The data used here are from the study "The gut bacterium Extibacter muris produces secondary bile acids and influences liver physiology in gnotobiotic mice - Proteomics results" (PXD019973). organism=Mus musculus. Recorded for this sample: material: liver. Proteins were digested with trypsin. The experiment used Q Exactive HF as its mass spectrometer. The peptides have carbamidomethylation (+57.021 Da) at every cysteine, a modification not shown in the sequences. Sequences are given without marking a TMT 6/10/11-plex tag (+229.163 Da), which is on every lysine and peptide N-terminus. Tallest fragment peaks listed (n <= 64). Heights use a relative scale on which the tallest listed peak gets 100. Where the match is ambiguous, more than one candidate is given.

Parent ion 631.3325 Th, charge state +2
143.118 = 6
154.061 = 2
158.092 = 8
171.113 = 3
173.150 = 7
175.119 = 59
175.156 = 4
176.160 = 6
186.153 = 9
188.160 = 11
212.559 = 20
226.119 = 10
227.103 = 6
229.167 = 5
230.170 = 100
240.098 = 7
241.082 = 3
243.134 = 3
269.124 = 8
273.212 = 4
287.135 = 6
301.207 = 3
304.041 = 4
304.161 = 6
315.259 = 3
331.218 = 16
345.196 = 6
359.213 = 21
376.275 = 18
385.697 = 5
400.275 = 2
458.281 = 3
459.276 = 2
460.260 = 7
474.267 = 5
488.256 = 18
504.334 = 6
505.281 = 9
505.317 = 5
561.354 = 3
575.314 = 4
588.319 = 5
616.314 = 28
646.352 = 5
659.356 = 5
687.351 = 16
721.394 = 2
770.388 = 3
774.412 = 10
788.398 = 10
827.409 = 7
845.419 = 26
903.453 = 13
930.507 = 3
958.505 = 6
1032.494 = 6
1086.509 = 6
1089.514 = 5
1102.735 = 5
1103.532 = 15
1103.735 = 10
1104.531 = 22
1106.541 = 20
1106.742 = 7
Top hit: EEQATGLER
Confidence: secure
Chemical formula: C49[13C]4H89N14[15N]O20 | Error: -0.7 ppm | Explained intensity: 60% | Precursor neutral mass: 1260.650 Da | Cleavage: one end was not made by the enzyme | Order not fixed by the main ion series: none
What each peak is: 230.17 -> cleaved tag, 175.12 -> y1, 616.31 -> b3, 845.42 -> b6, 359.21 -> b1, 488.26 -> b2, 687.35 -> b4, 331.22 -> a1, 903.45 -> y8, 788.40 -> b5, 774.41 -> y7, 158.09 -> y1-17, 460.26 -> a2, 827.41 -> b6-18, 287.14 -> y2-17, 304.16 -> y2, 143.12 -> int. GL-28, 958.51 -> b7, 588.32 -> a3, 659.36 -> a4, 646.35 -> y6, 474.27 -> y4, 575.31 -> y5, 930.51 -> a7, 770.39 -> b5-18, 171.11 -> int. GL, 243.13 -> int. LE